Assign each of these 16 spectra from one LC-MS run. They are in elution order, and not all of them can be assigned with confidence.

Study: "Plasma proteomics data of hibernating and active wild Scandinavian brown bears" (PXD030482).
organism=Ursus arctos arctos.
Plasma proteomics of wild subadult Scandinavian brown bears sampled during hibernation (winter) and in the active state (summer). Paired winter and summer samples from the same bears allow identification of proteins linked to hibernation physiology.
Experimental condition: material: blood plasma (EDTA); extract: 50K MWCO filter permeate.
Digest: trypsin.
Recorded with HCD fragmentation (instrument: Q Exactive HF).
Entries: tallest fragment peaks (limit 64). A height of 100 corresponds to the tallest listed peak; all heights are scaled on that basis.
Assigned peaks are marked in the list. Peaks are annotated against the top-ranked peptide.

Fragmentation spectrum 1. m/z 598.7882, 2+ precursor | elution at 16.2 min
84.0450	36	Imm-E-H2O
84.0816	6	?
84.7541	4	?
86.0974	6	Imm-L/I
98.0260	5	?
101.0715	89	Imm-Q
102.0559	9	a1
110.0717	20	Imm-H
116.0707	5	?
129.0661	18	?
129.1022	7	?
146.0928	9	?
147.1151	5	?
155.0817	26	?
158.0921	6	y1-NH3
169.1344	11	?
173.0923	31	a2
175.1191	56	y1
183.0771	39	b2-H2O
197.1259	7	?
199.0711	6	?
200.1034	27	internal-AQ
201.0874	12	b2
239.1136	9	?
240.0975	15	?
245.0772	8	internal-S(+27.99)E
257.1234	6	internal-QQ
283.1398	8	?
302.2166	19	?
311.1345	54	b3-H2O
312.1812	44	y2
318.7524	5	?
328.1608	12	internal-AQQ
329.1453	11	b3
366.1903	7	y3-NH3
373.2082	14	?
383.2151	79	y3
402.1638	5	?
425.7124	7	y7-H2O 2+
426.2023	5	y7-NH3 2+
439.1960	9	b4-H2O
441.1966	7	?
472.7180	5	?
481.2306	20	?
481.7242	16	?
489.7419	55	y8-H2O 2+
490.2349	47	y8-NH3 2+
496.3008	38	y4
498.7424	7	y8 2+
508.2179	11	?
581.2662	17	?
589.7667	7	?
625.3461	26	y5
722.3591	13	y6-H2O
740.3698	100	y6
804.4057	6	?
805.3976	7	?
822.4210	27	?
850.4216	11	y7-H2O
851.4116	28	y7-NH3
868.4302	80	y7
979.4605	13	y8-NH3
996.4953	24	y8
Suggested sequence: EAQQS(+27.99)EIAHR - fairly high
Matched intensity: 77%
Stretches of unproven order: E1-A2

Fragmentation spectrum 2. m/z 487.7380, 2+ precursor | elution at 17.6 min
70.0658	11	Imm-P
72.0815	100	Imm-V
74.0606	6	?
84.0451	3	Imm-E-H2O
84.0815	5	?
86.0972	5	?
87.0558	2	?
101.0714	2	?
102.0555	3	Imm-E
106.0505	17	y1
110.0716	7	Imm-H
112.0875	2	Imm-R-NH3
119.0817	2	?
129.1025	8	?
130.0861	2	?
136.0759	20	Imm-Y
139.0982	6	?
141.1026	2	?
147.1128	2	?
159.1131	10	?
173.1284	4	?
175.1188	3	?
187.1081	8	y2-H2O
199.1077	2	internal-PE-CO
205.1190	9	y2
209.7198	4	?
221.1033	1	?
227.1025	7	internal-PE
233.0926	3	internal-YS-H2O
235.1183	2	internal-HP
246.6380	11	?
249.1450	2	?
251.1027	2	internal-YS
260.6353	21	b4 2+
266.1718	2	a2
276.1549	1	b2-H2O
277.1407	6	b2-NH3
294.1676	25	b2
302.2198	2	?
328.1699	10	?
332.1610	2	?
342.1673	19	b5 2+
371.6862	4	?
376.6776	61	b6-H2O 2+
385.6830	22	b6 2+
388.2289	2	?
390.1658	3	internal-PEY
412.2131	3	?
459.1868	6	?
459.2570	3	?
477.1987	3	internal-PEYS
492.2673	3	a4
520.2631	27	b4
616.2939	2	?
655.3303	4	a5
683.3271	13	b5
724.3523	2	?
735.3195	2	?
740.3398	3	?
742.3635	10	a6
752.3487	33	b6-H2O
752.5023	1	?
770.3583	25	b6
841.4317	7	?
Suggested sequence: RHPEYSVS - fairly high
Matched intensity: 79%
Stretches of unproven order: R1-H2, P3-E4

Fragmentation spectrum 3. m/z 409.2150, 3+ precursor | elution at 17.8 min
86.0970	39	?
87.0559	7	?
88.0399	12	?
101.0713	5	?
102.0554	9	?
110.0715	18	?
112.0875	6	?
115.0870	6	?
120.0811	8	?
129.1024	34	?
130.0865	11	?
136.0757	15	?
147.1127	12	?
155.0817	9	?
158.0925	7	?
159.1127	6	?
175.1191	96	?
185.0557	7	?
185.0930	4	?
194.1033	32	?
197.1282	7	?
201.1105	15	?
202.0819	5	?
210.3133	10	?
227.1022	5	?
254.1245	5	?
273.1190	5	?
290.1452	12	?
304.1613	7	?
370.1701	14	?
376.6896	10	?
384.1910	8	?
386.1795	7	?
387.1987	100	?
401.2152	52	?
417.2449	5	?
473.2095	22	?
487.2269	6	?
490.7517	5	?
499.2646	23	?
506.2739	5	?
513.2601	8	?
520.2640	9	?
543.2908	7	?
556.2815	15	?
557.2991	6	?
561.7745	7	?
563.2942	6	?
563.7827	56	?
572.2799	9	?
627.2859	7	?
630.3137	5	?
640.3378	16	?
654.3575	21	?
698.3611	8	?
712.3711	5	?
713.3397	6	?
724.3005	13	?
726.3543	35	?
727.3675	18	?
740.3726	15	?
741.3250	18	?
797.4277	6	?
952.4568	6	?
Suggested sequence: no reliable match

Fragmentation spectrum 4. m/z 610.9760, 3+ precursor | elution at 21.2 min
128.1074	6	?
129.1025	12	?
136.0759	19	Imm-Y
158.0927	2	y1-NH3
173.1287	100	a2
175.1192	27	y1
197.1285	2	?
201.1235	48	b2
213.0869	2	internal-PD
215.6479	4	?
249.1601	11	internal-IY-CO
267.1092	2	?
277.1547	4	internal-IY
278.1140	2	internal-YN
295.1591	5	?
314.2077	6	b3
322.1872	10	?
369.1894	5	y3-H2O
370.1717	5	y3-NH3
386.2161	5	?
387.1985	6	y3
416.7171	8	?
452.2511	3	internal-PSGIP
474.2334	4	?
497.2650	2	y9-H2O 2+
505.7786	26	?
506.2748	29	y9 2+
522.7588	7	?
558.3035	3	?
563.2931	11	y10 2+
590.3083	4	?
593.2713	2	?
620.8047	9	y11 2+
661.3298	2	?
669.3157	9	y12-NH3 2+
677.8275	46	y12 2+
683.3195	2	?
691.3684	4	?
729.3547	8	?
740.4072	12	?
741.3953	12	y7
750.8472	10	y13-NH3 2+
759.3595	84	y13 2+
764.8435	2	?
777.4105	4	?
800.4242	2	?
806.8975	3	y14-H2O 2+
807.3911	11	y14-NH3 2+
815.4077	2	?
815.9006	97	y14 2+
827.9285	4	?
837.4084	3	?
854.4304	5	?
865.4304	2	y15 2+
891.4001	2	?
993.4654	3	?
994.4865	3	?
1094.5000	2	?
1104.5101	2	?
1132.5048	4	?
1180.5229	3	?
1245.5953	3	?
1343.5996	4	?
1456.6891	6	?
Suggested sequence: TVIYNN(+0.98)NNRPSGIPDR - fairly high; else TVIYNNN(+0.98)NRPSGIPDR - very low
The doubt is over which residue is modified.
Matched intensity: 76%
Protein match: Ig-like domain-containing protein (A0A452TR36)
Stretches of unproven order: N8-R9, P10-I13, P14-D15

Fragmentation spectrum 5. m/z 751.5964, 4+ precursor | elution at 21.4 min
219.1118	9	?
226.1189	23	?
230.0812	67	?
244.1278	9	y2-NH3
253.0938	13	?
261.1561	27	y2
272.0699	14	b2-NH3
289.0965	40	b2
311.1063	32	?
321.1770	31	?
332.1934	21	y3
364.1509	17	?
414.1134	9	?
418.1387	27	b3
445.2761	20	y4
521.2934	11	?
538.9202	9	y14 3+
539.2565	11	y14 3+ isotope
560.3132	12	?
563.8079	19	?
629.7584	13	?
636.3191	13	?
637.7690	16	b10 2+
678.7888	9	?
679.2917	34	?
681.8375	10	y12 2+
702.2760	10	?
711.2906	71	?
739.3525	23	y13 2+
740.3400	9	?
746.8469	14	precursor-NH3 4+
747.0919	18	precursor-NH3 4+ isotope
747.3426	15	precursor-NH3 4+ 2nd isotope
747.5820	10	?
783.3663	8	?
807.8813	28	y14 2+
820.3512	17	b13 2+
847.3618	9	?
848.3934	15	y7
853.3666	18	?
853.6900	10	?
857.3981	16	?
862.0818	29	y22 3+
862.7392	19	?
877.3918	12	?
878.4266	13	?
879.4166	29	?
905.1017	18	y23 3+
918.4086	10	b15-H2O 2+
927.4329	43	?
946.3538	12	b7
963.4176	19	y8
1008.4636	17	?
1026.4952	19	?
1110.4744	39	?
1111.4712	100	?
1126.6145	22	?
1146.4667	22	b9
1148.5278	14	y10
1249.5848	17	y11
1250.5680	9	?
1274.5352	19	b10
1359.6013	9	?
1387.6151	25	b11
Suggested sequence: C(+57.02)QEPC(+57.02)RDTVQIHDITGKDC(+57.02)QDIANK with an M+2 precursor - high
Matched intensity: 39%
Protein match: Fibrinogen gamma chain (FGG, A0A452RFM3)
Stretches of unproven order: C1-Q2, P4-D7, T8-V9, G16-K17, C19-D21, N24-K25

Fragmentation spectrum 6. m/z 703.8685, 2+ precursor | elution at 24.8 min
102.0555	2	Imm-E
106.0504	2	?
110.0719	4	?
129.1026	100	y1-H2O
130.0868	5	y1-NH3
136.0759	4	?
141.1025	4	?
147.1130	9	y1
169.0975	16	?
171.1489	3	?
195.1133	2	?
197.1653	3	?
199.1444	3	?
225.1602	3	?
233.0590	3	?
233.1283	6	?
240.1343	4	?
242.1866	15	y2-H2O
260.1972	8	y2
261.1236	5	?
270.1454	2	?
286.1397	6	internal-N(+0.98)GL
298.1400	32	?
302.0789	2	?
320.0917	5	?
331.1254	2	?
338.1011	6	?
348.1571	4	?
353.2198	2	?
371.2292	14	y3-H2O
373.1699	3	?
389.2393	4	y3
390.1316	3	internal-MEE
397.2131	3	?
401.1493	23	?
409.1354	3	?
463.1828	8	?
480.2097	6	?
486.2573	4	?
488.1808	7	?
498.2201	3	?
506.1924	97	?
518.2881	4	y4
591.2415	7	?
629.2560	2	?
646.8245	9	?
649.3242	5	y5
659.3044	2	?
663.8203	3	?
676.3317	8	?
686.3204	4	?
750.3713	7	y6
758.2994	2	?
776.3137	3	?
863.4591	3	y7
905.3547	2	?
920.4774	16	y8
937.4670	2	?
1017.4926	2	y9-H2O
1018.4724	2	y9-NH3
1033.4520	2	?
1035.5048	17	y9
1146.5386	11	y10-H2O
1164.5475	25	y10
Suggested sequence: LQEN(+0.98)GLTMEELK with an M+1 precursor - fairly high
Matched intensity: 45%
Protein match: Complement component 4 binding protein beta (C4BPB, A0A452S6F2)
Stretches of unproven order: L1-Q2

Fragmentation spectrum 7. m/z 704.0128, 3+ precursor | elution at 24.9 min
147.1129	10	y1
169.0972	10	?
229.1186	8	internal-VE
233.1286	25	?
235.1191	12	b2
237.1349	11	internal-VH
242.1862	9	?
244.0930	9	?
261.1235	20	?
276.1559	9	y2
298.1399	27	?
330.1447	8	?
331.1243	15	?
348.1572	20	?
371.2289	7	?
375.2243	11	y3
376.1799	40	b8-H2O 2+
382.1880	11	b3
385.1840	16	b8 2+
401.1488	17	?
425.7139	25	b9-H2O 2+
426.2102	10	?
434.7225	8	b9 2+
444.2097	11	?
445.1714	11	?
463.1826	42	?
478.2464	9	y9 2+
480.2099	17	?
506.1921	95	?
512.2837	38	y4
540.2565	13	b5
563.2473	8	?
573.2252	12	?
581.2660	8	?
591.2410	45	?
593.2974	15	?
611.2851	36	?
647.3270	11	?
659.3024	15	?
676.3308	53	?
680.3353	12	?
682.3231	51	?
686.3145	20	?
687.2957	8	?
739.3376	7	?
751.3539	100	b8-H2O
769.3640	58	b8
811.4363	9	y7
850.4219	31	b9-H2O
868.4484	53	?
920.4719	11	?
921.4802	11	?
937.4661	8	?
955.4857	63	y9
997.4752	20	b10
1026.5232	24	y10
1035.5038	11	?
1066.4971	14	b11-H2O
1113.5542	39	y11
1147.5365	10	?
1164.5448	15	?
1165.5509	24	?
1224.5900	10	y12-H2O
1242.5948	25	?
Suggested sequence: (+26.02)-HAFTGAASVESASGEAVHVEK - medium

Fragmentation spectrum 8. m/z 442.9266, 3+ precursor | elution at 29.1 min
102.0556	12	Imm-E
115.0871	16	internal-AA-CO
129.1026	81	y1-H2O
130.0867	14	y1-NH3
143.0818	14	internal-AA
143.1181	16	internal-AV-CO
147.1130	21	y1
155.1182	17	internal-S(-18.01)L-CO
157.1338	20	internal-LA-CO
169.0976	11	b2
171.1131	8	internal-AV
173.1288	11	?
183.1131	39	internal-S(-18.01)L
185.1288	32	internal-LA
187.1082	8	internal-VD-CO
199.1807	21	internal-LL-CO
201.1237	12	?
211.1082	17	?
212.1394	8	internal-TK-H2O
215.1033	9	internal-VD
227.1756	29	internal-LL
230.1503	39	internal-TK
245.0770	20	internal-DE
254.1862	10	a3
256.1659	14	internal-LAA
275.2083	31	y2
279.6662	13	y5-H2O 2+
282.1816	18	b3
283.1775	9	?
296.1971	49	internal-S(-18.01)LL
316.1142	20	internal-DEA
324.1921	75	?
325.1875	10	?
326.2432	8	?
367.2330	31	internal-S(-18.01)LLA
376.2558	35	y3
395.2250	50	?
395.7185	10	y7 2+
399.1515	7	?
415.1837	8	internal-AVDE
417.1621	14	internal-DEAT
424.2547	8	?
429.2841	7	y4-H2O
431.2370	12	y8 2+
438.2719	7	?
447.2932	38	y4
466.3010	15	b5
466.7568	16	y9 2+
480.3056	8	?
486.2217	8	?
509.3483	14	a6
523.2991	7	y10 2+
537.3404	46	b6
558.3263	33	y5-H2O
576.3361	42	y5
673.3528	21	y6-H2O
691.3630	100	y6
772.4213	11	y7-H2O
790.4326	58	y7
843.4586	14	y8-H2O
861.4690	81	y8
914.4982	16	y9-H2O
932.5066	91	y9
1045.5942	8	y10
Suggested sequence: VS(-18.01)LLAAVDEATKK - medium

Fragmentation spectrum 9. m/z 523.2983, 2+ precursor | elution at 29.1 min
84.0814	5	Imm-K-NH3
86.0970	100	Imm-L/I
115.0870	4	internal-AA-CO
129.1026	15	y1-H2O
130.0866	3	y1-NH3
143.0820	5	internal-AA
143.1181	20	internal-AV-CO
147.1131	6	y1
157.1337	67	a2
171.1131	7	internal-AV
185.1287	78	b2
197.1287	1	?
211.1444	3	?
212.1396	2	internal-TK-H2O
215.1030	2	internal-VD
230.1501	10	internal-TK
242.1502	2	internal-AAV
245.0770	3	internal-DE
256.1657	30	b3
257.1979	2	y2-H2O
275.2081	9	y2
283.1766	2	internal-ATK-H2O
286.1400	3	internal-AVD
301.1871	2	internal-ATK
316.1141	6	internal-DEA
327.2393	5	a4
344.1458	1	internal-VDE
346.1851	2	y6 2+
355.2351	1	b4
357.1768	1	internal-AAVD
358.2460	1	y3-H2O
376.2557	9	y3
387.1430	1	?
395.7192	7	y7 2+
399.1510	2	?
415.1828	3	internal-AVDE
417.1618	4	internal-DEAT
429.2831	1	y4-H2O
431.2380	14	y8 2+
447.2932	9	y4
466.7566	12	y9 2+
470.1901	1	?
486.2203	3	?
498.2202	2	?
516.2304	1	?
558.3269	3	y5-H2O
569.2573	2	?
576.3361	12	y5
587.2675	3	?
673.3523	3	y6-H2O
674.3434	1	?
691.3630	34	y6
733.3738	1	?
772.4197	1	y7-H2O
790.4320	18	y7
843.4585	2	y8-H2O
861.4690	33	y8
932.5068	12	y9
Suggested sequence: LAAVDEATKK - high
Matched intensity: 96%
Protein match: Apolipoprotein A-I (APOA1, A0A452S0P0)
Stretches of unproven order: none

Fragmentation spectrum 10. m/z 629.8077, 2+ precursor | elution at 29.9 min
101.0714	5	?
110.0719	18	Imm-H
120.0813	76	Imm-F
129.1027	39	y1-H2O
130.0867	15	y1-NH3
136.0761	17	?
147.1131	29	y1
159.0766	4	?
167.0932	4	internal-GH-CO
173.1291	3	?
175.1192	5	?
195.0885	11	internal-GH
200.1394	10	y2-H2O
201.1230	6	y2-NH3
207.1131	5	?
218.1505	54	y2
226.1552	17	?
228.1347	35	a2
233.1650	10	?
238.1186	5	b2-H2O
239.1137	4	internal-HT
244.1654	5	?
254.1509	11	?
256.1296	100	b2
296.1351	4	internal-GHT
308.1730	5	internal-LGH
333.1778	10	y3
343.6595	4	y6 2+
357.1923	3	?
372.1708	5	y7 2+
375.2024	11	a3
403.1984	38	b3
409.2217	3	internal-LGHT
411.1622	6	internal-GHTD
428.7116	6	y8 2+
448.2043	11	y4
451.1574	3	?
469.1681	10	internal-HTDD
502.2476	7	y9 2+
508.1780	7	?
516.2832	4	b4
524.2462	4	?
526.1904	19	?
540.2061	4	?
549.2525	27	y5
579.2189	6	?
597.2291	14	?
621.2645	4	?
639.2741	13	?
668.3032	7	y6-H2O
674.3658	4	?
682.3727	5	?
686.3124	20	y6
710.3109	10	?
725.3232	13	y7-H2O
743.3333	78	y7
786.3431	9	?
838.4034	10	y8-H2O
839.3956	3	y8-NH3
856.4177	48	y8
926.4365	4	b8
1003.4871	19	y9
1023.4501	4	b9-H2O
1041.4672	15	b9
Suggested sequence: (+27.99)-NLFLGHTDDAK - fairly high
Matched intensity: 81%
Stretches of unproven order: N1-L2

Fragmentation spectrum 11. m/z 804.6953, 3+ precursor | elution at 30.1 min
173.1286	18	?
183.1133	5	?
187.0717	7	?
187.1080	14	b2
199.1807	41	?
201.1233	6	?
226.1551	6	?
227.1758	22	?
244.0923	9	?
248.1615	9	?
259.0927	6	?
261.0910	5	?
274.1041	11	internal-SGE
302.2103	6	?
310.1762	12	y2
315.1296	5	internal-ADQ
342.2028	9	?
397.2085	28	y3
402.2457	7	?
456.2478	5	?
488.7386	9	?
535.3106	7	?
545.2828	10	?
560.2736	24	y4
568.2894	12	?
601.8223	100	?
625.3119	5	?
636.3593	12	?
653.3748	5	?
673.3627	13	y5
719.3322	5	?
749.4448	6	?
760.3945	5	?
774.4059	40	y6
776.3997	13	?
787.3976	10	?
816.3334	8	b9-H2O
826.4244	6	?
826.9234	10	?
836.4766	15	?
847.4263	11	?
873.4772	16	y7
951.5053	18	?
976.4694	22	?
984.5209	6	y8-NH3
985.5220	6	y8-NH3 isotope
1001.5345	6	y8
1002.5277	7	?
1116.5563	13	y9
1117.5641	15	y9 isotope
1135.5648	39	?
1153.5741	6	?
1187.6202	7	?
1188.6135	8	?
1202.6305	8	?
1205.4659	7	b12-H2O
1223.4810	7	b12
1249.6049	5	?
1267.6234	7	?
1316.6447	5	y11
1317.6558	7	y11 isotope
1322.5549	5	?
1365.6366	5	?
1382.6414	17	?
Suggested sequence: SVSGESGETMEEADQVTLYSYK with an M+2 precursor - high
Matched intensity: 30%
Stretches of unproven order: S1-V2, S3-E11, Y21-K22

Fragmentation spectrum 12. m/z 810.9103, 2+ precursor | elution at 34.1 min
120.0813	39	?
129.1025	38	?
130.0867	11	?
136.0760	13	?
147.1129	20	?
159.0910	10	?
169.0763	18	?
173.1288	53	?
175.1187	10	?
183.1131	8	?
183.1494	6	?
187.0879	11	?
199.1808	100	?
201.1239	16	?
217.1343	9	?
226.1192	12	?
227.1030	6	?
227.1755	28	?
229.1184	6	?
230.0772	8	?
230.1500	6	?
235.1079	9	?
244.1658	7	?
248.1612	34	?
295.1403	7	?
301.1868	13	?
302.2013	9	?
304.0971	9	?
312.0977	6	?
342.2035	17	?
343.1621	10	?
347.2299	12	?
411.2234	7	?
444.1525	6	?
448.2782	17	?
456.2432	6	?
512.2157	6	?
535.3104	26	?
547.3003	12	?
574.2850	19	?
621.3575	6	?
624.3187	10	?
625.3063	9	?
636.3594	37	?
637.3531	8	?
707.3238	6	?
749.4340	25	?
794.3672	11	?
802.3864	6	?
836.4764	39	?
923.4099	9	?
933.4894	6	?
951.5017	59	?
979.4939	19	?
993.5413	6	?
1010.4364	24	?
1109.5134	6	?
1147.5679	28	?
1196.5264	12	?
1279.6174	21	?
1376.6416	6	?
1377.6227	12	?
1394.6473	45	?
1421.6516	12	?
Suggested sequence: no confident match

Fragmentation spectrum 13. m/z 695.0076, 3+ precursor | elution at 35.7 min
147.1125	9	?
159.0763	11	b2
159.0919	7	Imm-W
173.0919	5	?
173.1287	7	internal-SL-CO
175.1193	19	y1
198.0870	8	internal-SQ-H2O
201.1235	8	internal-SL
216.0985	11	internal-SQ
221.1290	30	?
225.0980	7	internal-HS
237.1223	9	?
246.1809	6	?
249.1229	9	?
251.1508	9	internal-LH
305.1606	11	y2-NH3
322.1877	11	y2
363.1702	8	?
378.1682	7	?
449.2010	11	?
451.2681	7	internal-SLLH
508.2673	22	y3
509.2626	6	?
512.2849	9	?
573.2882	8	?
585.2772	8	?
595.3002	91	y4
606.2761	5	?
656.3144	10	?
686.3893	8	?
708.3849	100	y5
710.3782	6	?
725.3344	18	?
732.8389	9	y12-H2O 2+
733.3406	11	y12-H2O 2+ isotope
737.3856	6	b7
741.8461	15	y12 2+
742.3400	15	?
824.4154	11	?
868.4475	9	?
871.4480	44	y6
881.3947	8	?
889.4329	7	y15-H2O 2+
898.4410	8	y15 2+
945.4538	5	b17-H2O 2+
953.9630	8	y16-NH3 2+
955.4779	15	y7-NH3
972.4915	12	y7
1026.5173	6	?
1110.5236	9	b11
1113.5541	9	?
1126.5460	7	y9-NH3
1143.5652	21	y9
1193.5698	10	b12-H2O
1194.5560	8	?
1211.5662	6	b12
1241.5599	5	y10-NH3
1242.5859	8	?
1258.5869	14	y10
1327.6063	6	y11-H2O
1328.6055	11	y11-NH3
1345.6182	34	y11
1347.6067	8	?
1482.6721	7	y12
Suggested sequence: ASQSLLHSN(+0.98)GNTYLSWFR with an M+1 precursor - fairly high
Matched intensity: 70%
Stretches of unproven order: A1-S2, S4-L6, G10-N11

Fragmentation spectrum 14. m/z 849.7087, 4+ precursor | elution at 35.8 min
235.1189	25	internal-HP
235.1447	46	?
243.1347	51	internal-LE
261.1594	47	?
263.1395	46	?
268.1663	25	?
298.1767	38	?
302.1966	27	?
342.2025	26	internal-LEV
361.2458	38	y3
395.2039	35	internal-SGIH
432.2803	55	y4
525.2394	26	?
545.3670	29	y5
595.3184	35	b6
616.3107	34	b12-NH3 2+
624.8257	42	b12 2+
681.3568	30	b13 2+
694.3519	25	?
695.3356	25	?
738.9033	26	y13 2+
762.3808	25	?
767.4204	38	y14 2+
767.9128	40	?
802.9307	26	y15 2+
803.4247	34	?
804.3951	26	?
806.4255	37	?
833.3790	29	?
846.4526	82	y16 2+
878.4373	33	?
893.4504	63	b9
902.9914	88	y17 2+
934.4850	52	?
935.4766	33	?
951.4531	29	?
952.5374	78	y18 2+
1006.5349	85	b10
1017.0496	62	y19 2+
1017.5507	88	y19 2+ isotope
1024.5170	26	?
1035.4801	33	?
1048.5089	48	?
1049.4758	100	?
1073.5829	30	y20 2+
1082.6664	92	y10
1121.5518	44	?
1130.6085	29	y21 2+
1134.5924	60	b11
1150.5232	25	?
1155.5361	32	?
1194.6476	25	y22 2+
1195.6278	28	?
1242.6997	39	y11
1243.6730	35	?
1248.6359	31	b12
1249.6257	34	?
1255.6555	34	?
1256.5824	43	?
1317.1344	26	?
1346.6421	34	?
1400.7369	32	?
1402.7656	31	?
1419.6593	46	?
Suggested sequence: TVSGIHPSNIQNLEVLSAGPHC(+57.02)PNVQVIATLK with an M+2 precursor - high
Matched intensity: 51%
Stretches of unproven order: T1-H6, P7-N9, P20-H21, P23-V27, T30-K32

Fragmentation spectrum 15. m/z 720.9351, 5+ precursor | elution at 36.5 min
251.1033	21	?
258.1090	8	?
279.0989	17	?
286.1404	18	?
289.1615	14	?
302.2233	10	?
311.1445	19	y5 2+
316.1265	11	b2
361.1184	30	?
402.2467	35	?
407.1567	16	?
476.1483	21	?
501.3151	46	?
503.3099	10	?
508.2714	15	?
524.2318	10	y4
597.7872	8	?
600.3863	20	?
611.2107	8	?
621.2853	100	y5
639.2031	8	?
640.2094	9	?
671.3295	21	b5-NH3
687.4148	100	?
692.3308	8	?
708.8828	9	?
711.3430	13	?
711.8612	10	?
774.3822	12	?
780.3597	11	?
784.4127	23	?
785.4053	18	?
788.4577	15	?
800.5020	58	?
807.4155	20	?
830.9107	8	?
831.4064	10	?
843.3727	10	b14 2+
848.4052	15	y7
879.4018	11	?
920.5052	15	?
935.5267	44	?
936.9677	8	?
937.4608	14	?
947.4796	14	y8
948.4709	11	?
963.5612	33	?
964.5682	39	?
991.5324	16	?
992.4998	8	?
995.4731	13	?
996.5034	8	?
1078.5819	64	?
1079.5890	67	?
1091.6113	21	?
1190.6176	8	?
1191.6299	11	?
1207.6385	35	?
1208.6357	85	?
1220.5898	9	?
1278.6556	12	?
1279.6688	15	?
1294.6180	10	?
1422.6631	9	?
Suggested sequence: WEKPFEAEHTSVEDFHVDEHTTVQVPMMSR with an M+2 precursor - low

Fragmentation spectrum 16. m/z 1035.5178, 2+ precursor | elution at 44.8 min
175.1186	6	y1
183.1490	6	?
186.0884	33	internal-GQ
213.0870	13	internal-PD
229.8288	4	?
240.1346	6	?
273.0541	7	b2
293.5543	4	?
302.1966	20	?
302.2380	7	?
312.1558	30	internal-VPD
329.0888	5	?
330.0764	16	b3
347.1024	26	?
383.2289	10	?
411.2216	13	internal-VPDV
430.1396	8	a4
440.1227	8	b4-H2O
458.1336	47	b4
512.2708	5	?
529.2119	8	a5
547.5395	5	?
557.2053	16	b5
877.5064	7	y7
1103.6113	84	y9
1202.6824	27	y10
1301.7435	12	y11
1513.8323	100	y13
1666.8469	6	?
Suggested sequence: C(+39.99)EGQVPDVVPEVTFELLR - medium